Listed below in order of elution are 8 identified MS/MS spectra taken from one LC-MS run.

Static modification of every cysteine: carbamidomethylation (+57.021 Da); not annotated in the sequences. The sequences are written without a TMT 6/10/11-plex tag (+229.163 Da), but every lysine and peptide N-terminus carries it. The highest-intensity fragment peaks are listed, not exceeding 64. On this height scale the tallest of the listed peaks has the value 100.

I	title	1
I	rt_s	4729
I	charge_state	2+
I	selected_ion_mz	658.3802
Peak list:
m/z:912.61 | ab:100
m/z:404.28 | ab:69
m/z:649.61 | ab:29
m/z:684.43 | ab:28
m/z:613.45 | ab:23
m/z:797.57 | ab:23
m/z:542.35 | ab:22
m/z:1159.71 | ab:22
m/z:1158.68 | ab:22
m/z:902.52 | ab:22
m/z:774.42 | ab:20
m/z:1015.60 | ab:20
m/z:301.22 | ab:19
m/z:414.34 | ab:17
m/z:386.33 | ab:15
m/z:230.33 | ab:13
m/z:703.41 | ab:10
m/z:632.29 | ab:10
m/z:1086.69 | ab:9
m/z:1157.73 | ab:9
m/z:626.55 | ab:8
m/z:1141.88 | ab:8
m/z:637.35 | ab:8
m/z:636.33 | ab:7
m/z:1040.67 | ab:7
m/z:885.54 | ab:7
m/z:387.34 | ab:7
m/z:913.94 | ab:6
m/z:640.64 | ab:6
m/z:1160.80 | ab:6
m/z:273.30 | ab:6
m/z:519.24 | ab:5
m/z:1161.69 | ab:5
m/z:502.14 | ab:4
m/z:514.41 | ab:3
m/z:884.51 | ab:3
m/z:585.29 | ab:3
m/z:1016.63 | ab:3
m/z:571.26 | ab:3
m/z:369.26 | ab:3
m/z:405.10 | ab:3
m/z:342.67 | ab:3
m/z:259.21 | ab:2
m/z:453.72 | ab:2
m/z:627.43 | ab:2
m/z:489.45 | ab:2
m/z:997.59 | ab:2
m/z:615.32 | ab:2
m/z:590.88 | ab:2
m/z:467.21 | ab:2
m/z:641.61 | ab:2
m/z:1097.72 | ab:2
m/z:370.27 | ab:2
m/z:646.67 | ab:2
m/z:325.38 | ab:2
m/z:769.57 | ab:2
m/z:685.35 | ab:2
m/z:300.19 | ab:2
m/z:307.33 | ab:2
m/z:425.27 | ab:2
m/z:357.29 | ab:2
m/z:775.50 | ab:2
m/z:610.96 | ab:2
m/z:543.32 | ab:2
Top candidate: ALQAALDQTR, 99%
Explained peaks: [(404.28, "y3+"), (519.24, "y4+"), (632.29, "y5+"), (703.41, "y6+"), (774.42, "y7+"), (902.52, "y8+"), (1015.60, "y9+"), (301.22, "b1+"), (414.34, "b2+"), (542.35, "b3+"), (613.45, "b4+"), (684.43, "b5+"), (797.57, "b6+"), (912.61, "b7+"), (1040.67, "b8+"), (259.21, "y2-NH3+"), (615.32, "y5-NH3+"), (884.51, "y8-H2O+"), (885.54, "y8-NH3+"), (997.59, "y9-H2O+"), (273.30, "a1+"), (386.33, "a2+"), (514.41, "a3+"), (649.61, "precursor-H2O++"), (405.10, "y3+ iso1"), (543.32, "b3+ iso1"), (775.50, "y7+ iso1"), (1016.63, "y9+ iso1")]

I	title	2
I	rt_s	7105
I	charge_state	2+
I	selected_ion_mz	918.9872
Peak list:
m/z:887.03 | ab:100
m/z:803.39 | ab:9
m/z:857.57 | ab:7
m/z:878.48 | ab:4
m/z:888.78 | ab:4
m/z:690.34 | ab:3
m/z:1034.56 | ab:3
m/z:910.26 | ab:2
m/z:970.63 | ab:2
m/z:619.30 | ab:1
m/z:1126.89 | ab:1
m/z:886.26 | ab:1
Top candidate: FGANAILPISM[Oxidation]AACR, 90%
Explained peaks: [(1034.56, "y9+"), (619.30, "b4+"), (690.34, "b5+"), (803.39, "b6+")]

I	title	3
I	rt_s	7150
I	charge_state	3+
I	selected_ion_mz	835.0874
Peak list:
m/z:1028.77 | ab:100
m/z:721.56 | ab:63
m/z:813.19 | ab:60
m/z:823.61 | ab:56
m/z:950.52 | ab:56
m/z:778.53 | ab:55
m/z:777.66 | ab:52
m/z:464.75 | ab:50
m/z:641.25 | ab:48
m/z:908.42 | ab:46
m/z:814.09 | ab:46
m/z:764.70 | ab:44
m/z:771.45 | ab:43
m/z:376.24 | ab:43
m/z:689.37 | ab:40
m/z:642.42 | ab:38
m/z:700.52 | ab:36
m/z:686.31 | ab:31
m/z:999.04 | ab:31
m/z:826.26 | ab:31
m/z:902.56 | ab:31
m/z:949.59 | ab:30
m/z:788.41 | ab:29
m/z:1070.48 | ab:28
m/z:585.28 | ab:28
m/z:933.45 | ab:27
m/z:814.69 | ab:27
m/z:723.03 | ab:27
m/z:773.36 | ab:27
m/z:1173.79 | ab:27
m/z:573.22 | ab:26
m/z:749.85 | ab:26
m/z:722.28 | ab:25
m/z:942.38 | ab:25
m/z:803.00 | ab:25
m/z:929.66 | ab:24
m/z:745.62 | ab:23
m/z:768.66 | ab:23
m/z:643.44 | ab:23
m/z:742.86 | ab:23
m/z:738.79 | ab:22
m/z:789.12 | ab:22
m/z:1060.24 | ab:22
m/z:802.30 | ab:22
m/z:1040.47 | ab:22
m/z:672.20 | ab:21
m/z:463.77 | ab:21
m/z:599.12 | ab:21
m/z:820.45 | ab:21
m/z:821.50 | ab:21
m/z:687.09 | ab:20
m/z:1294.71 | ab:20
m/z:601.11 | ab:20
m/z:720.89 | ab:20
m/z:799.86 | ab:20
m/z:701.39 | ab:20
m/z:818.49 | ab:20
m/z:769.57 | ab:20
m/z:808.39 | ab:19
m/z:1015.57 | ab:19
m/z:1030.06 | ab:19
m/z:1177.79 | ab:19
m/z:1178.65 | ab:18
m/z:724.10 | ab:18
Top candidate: VQGADMTQHEDLFLSLAENR, 90%
Explained peaks: [(689.37, "y6+"), (802.30, "y7+"), (949.59, "y8+"), (1177.79, "y10+"), (722.28, "y12++"), (902.56, "y15++"), (700.52, "b5+"), (721.56, "b11++"), (908.42, "b14++"), (585.28, "b4+ or y5-NH3+"), (701.39, "b5+ iso1")]

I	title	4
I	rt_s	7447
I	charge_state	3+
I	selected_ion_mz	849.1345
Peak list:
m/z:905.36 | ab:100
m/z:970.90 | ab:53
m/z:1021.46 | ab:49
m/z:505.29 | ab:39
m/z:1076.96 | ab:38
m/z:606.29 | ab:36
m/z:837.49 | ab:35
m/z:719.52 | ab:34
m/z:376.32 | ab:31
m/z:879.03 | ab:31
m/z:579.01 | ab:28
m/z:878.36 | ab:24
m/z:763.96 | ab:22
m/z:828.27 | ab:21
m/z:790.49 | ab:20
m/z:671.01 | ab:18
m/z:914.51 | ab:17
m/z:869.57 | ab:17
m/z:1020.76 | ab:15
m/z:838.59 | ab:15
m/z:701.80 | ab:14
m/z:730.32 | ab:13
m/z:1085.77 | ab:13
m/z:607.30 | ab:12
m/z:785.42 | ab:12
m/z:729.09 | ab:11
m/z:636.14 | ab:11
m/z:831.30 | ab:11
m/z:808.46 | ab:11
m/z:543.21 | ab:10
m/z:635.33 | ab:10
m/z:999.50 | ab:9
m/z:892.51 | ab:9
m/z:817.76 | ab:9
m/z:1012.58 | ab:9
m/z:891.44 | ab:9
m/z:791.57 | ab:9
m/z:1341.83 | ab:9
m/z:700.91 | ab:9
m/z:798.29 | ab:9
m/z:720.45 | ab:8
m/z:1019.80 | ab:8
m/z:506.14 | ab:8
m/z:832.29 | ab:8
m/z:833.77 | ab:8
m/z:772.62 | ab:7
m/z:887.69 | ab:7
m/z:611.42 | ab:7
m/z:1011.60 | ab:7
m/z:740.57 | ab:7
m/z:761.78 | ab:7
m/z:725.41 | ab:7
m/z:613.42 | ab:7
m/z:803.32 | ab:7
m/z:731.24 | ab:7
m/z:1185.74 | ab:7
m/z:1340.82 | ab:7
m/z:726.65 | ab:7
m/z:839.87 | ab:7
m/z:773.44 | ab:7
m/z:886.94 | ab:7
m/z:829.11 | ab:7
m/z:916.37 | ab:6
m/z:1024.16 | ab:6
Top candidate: QAALGQSEAALADAQTALTEK, 99%
Explained peaks: [(376.32, "y1+"), (505.29, "y2+"), (606.29, "y3+"), (719.52, "y4+"), (790.49, "y5+"), (891.44, "y6+"), (831.30, "y14++"), (613.42, "b4+"), (579.01, "b10++"), (635.33, "b11++"), (1340.82, "b12+"), (671.01, "b12++"), (763.96, "b14++"), (828.27, "b15++"), (878.36, "b16++"), (970.90, "b18++"), (1021.46, "b19++"), (772.62, "y5-H2O+"), (869.57, "b16-H2O++"), (1085.77, "b20++ or y20-H2O++"), (506.14, "y2+ iso1"), (607.30, "y3+ iso1"), (720.45, "y4+ iso1"), (791.57, "y5+ iso1")]

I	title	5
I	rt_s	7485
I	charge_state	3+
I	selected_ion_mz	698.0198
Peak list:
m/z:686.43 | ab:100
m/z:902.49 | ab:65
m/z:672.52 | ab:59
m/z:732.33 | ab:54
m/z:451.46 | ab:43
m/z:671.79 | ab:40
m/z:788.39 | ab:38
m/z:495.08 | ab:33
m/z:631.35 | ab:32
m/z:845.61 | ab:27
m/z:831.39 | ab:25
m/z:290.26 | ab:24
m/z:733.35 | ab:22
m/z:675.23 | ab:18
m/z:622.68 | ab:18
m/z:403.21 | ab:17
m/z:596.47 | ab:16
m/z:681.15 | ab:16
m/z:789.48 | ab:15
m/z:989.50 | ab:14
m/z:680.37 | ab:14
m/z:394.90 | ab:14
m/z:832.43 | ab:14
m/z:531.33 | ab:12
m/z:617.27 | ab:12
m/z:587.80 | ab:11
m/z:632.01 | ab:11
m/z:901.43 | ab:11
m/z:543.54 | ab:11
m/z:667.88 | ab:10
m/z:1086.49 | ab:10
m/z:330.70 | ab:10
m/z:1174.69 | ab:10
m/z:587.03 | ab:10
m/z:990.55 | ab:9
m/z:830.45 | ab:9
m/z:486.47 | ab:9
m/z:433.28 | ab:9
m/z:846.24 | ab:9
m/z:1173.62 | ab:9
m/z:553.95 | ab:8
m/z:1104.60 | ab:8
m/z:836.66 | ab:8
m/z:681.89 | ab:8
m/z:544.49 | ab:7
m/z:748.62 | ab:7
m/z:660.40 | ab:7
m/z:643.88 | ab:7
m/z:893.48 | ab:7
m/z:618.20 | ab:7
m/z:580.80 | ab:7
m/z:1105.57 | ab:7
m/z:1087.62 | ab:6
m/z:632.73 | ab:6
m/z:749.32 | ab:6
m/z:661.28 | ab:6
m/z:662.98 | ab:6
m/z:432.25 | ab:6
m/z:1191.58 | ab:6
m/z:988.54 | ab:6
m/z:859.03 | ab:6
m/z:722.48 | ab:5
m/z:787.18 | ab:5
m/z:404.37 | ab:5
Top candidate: AMVEQLSDGTVDDVLDR, 99%
Explained peaks: [(290.26, "y2+"), (403.21, "y3+"), (617.27, "y5+"), (732.33, "y6+"), (831.39, "y7+"), (989.50, "y9+"), (495.08, "y9++"), (1104.60, "y10+"), (1191.58, "y11+"), (596.47, "y11++"), (432.25, "b2+"), (531.33, "b3+"), (660.40, "b4+"), (788.39, "b5+"), (901.43, "b6+"), (451.46, "b6++"), (988.54, "b7+"), (580.80, "b9++"), (631.35, "b10++"), (681.15, "b11++"), (845.61, "b14++"), (643.88, "y12-H2O++"), (671.79, "b11-H2O++"), (1086.49, "y10-H2O+ or b8-NH3+"), (404.37, "y3+ iso1"), (733.35, "y6+ iso1"), (789.48, "b5+ iso1"), (832.43, "y7+ iso1"), (990.55, "y9+ iso1"), (1105.57, "y10+ iso1")]

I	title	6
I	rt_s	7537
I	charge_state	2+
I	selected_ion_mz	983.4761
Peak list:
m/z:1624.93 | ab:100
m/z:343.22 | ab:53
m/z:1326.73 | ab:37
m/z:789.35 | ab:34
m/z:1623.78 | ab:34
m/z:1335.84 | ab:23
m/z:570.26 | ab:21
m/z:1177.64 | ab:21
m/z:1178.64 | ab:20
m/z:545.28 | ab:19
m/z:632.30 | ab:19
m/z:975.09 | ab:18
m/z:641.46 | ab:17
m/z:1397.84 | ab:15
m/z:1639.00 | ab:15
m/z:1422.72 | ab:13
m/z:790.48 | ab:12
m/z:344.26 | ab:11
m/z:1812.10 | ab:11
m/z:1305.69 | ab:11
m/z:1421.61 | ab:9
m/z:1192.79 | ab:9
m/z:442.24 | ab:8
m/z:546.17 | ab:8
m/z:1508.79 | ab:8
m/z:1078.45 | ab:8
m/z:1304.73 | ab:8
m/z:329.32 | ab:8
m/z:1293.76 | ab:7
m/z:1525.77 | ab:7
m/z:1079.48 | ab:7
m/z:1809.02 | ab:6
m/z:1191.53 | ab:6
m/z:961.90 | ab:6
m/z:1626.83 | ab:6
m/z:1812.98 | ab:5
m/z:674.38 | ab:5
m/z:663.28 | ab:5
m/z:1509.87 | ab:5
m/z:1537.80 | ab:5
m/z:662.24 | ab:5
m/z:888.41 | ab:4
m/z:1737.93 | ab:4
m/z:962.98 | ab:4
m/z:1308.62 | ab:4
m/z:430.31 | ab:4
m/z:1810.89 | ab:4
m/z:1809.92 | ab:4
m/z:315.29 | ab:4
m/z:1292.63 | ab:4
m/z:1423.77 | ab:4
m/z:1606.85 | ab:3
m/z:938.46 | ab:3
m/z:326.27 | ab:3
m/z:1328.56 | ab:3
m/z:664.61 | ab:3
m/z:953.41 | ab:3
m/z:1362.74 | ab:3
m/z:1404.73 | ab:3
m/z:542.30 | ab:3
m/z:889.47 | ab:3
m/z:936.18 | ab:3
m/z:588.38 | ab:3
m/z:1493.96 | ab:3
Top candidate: ISDEDCELLGFDPAR, 99%
Explained peaks: [(662.24, "y6+"), (888.41, "y8+"), (1177.64, "y10+"), (1292.63, "y11+"), (1421.61, "y12+"), (430.31, "b2+"), (545.28, "b3+"), (674.38, "b4+"), (789.35, "b5+"), (1078.45, "b7+"), (1191.53, "b8+"), (1304.73, "b9+"), (1508.79, "b11+"), (326.27, "y3-NH3+"), (588.38, "y5-NH3+"), (1404.73, "y12-NH3+"), (315.29, "a1+"), (343.22, "y3+ or b1+"), (1623.78, "y14+ or b12+"), (546.17, "b3+ iso1"), (790.48, "b5+ iso1"), (889.47, "y8+ iso1"), (1079.48, "b7+ iso1"), (1509.87, "b11+ iso1")]

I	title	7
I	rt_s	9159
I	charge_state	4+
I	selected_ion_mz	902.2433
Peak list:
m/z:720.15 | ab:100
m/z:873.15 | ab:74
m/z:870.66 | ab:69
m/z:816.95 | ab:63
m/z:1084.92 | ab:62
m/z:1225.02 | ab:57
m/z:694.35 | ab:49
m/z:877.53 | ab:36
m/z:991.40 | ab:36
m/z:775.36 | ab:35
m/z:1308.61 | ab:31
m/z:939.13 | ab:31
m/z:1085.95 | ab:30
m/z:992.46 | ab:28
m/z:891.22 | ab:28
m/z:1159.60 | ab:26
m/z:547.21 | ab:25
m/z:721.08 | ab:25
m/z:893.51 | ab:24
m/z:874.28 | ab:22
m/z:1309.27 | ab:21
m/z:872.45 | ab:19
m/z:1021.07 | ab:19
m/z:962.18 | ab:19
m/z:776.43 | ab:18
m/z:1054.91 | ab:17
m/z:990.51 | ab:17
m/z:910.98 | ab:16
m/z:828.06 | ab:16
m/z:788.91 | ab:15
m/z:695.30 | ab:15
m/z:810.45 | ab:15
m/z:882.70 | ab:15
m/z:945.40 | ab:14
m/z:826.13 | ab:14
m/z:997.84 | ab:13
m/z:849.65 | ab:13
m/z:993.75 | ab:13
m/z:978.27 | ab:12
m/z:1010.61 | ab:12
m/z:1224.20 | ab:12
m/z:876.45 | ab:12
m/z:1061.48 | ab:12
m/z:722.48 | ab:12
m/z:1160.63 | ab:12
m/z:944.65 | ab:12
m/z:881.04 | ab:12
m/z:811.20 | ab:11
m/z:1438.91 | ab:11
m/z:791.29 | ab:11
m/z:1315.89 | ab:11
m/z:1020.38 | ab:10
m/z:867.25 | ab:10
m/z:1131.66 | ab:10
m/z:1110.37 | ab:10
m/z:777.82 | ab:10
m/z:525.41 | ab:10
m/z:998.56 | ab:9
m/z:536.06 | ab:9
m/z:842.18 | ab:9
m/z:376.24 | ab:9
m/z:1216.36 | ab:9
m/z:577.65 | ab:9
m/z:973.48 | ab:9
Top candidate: MADFPLSPAPDQLAHPIHPPLAALTPVFLSGR, 90%
Explained peaks: [(775.36, "y7+"), (876.45, "y8+"), (1131.66, "y11+"), (1438.91, "y14+"), (720.15, "y14++"), (893.51, "y17++"), (962.18, "y18++"), (997.84, "y19++"), (1224.20, "y23++"), (1308.61, "y25++"), (547.21, "b3+"), (694.35, "b4+"), (791.29, "b5+"), (991.40, "b7+"), (1159.60, "b9+"), (1084.92, "b18++"), (849.65, "b22+++"), (1309.27, "b23++"), (873.15, "b23+++"), (944.65, "b25+++"), (973.48, "b7-H2O+"), (910.98, "b15++ or b24+++"), (695.30, "b4+ iso1"), (776.43, "y7+ iso1"), (992.46, "b7+ iso1"), (1160.63, "b9+ iso1")]

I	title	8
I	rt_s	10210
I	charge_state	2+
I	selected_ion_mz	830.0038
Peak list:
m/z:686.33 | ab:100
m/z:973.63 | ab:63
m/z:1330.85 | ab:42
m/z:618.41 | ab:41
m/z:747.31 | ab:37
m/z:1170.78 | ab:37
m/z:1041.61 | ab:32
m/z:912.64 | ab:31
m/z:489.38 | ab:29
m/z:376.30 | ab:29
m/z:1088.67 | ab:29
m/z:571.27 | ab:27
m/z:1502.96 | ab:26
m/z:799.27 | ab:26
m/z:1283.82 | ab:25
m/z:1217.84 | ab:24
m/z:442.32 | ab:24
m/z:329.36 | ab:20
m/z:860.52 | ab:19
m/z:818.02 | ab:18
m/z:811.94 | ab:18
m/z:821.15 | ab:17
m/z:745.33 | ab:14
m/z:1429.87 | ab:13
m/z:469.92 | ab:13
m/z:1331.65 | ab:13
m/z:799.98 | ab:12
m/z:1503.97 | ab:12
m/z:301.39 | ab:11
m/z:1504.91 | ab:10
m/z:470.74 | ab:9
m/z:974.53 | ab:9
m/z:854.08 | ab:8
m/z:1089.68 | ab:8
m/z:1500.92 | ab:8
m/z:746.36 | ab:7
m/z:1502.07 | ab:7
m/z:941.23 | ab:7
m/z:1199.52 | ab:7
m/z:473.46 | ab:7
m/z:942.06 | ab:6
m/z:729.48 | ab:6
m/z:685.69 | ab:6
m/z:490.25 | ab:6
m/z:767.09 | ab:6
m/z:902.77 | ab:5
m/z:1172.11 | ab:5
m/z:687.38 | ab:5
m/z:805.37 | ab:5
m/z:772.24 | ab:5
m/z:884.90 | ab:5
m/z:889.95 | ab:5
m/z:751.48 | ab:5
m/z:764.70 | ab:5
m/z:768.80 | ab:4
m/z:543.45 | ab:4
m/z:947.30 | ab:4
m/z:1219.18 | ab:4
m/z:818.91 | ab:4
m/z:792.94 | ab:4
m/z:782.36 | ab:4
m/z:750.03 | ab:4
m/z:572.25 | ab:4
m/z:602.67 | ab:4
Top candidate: VLEDLLEELK, 99%
Explained peaks: [(376.30, "y1+"), (489.38, "y2+"), (618.41, "y3+"), (747.31, "y4+"), (860.52, "y5+"), (973.63, "y6+"), (1088.67, "y7+"), (1217.84, "y8+"), (1330.85, "y9+"), (329.36, "b1+"), (442.32, "b2+"), (571.27, "b3+"), (686.33, "b4+"), (799.27, "b5+"), (912.64, "b6+"), (1041.61, "b7+"), (1170.78, "b8+"), (1283.82, "b9+"), (729.48, "y4-H2O+"), (301.39, "a1+"), (543.45, "a3+"), (821.15, "precursor-H2O++"), (490.25, "y2+ iso1"), (572.25, "b3+ iso1"), (687.38, "b4+ iso1"), (974.53, "y6+ iso1"), (1089.68, "y7+ iso1")]

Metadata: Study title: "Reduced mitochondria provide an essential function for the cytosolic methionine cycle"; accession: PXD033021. Biological source: Paratrimastix pyriformis. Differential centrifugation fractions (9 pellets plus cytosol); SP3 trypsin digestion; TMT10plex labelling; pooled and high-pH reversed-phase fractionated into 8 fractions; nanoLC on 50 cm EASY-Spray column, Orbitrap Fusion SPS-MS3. Protein cleavage by trypsin. Acquisition details: instrument Orbitrap Fusion, fragmentation CID. Fragments were measured at unit resolution, so match them within 0.5 m/z.